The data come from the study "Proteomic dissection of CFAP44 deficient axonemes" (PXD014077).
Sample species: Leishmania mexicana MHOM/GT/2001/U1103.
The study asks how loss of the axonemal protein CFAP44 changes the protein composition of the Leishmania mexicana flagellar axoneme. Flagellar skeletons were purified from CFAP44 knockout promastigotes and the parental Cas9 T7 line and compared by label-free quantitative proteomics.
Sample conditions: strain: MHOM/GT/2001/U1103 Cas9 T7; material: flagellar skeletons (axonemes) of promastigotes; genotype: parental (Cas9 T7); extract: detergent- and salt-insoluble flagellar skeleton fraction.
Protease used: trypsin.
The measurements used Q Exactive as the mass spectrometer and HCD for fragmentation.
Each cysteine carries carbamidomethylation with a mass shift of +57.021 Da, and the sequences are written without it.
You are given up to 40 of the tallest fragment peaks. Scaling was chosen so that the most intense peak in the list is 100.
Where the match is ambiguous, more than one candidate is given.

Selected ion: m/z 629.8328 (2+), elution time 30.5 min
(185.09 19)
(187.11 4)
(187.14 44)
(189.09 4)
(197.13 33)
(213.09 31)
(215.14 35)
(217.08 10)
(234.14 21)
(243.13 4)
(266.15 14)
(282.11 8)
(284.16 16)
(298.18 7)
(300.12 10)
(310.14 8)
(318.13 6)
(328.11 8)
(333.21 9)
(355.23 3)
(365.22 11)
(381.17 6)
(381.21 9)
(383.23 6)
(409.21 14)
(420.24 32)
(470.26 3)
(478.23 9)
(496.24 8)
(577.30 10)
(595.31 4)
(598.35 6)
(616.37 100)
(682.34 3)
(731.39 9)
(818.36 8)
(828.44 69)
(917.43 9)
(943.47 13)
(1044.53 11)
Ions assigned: y2 +SK 234.14 | y3 +V 333.21 | y4 +S 420.24 | y6 +PV 616.37 | y7 +D 731.39 | y8 +P 828.44 | y9 +D 943.47 | y10 +T 1044.53 | b2 +LT 215.14 | y6-H2O 598.35 | b2-H2O 197.13 | b3-H2O 298.18 | a2 187.14 | int DP-CO 185.09 | int VS 187.11 | int TD-CO 189.09 | int DP 213.09 | int TD 217.08 | int PVS-H2O 266.15 | int PVS 284.16 | int TTD-H2O 300.12 | int PDP 310.14 | int TTD 318.13 | int DPD 328.11 | int PVSV 383.23 | int PDPV 409.21 | int PVSVS 470.26 | int PDPVS 496.24 | int PDPVSV 595.31
Candidate sequences:
- LTTDPDPVSVSK 99%
PTMs: none | Molecular formula: C54H91N13O21 | Monoisotopic mass: 1257.6452 Da | Precursor error: +4.6 ppm | Explained intensity: 87% | Cleavages seen: 8 of 11 | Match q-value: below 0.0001 | Protein: Coiled-coil domain-containing protein 135 (LMXM_05_1020, E9AKK8) | Species: Leishmania mexicana | Neutral mass: 1257.651 Da